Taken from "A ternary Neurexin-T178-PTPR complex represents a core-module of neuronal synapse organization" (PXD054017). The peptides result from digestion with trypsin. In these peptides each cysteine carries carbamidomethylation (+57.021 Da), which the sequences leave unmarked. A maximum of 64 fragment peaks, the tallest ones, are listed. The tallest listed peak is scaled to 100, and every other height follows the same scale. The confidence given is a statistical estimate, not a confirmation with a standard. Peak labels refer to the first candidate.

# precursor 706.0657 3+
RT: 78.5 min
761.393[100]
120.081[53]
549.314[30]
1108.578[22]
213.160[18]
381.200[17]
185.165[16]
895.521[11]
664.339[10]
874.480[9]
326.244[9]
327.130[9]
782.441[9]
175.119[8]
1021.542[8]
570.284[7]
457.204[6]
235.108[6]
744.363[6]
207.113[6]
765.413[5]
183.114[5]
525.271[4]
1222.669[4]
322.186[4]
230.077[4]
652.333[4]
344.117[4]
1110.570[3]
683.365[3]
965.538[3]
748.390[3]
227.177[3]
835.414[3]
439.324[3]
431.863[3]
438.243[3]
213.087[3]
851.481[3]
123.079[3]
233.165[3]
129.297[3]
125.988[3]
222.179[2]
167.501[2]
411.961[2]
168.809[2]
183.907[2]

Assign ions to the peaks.
y1 = 175.119, y2 = 322.186, y4 = 549.314, y5 = 664.339, y6 = 761.393, y6++ = 381.200, y7 = 874.480, y8 = 1021.542, y9 = 1108.578, b2 = 213.160, b3 = 326.244, b4 = 439.324, b7 = 782.441, b8 = 895.521, y6-NH3 = 744.363, b7-NH3 = 765.413, a2 = 185.165, internal SF-CO = 207.113, internal PD = 213.087, internal LI = 227.177, internal ND = 230.077, internal SF = 235.108, internal PDN = 327.130, internal NDN = 344.117, internal LNDN = 457.204, imm F = 120.081

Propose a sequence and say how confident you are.
VLILNDNLISFLPDNIFR, near certain

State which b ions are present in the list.
b2, b3, b4, b7 and b8.